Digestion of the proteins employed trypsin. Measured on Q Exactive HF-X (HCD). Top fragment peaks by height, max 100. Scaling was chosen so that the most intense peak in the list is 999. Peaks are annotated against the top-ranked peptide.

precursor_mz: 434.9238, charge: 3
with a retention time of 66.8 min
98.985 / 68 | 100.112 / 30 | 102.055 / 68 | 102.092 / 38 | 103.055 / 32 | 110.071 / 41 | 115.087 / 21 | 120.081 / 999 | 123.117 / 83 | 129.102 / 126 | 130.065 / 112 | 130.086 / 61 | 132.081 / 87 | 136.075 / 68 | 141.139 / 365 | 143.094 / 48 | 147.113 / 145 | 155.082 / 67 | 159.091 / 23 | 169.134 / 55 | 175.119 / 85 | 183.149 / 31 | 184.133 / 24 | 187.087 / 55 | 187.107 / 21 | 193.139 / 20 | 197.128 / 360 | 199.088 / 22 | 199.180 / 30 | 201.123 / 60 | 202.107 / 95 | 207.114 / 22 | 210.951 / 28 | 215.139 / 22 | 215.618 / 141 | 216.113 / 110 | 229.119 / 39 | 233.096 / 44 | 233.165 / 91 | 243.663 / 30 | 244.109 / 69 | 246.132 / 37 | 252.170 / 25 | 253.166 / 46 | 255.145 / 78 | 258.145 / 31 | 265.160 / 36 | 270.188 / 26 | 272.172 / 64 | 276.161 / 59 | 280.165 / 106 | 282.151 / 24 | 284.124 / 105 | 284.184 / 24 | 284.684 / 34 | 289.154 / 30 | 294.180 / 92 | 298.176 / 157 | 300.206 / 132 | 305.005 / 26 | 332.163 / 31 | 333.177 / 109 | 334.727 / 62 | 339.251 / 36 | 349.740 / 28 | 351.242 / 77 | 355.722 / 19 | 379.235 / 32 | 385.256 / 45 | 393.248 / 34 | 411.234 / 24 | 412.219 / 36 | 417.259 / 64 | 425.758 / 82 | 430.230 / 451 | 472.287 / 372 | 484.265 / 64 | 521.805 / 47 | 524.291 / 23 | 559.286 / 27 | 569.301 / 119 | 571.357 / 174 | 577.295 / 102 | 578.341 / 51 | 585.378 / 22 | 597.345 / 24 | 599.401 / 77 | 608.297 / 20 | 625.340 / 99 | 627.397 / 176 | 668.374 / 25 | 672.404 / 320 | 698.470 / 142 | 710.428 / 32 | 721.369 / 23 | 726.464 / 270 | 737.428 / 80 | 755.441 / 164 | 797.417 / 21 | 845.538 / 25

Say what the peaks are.
- 147.113: y1
- 333.177: y3
- 430.230: y4
- 215.618: y4 2+
- 577.295: y5
- 289.154: y5 2+
- 521.805: y9 2+
- 578.341: y10 2+
- 417.259: b3
- 627.397: b5
- 726.464: b6
- 129.102: y1-H2O
- 130.086: y1-NH3
- 258.145: y2-H2O
- 412.219: y4-H2O
- 559.286: y5-H2O
- 233.165: a2
- 599.401: a5
- 698.470: a6
- 284.124: internal-PGE
- 102.055: imm E
- 120.081: imm F

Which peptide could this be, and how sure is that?
FLRPIVFPGEK
Conf.: very high, 99%

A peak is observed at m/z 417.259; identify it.
m/z 417.259 is due to b3, that is, the first 3 residues (FLR), charge 1+.